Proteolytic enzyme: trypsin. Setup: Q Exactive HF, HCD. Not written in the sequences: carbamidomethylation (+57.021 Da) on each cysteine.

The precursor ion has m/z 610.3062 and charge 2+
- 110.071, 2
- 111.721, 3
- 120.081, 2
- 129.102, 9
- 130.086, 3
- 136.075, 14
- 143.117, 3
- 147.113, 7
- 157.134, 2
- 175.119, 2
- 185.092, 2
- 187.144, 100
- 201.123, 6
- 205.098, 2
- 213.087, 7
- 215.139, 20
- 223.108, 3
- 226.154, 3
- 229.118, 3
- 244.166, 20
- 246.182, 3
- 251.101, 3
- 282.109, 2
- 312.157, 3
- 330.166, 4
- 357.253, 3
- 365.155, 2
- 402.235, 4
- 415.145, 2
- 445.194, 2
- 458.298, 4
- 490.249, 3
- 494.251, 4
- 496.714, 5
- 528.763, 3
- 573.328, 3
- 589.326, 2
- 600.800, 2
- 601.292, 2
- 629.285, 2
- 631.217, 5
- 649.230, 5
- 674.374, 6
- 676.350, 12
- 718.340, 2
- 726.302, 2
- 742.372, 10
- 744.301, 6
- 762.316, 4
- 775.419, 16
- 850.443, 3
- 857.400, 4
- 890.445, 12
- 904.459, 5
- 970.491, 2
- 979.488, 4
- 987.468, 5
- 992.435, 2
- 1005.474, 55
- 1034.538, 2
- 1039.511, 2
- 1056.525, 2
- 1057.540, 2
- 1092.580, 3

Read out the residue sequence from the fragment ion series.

The neutral mass calculated from the precursor m/z 610.3062 and charge 2+ is 1218.598 Da.

Beginning at water plus a proton (19.018), read the y ions from the C-terminus:
y1 147.113: +128.095 = K
y2 244.166: +97.053 = P
y3 357.253: +113.087 = L/I
y4 458.298: +101.045 = T
y5 573.328: +115.030 = D
y6 674.374: +101.046 = T
y7 775.419: +101.045 = T
y8 890.445: +115.026 = D
y9 1005.474: +115.029 = D
Mass difference, last y ion to MH+: 214.13 = a gap that fits L/I + T (order open)

b ions, from the N-terminus, starting at a proton (1.007):
b2 215.139: +214.132 = a gap that fits L/I + T (order open)
b3 330.166: +115.027 = D
b4 445.194: +115.028 = D
b ion 762.316: +317.122 = a gap that fits M + W (order open)

The steps fix [214.132]DDTTDTLPK, where a mass stands for residues that they leave open. I and L are not distinguished.

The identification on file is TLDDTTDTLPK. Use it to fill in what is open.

TL accounts for the 214.132 gap (calc. 214.132).
Total: 1218.598 Da calculated, 1218.598 Da from the precursor.

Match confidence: very high
Peak assignments: [(187.14, "a2"), (1005.47, "y9"), (215.14, "b2"), (244.17, "y2"), (775.42, "y7"), (890.45, "y8"), (129.10, "y1-H2O"), (147.11, "y1"), (674.37, "y6"), (744.30, "b7-H2O"), (201.12, "internal-LD-CO"), (987.47, "y9-H2O"), (458.30, "y4"), (762.32, "b7"), (330.17, "b3"), (312.16, "b3-H2O"), (573.33, "y5"), (130.09, "y1-NH3"), (226.15, "y2-H2O"), (357.25, "y3"), (229.12, "internal-LD"), (445.19, "b4")]